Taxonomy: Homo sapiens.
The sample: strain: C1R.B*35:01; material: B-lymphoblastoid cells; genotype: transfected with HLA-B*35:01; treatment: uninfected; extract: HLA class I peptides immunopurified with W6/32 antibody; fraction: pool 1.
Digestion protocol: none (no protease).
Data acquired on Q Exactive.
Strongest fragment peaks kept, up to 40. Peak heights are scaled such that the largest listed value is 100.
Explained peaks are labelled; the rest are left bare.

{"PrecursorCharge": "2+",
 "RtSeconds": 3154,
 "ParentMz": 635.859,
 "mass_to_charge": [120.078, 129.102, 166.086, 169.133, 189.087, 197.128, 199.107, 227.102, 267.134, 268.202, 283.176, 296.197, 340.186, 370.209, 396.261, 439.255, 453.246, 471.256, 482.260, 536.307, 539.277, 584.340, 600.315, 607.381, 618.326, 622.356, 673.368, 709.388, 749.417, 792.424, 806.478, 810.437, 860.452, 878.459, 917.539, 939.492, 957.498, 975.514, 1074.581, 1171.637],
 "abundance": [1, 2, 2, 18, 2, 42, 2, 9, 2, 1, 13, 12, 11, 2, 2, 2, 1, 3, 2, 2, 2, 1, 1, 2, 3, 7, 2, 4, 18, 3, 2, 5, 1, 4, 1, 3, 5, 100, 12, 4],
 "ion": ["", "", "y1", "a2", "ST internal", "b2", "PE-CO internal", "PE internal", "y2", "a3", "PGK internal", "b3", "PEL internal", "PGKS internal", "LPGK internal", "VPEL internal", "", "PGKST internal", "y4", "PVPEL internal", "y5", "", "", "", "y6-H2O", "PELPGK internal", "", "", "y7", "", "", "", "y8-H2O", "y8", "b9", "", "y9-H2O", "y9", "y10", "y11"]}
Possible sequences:
- VPVPELPGKSTF [confident, 99%]
Modifications: none | Molecular formula: C60H95N13O17 | Calculated mass: 1269.6969 Da | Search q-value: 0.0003 | Order taken from the database: L6-P7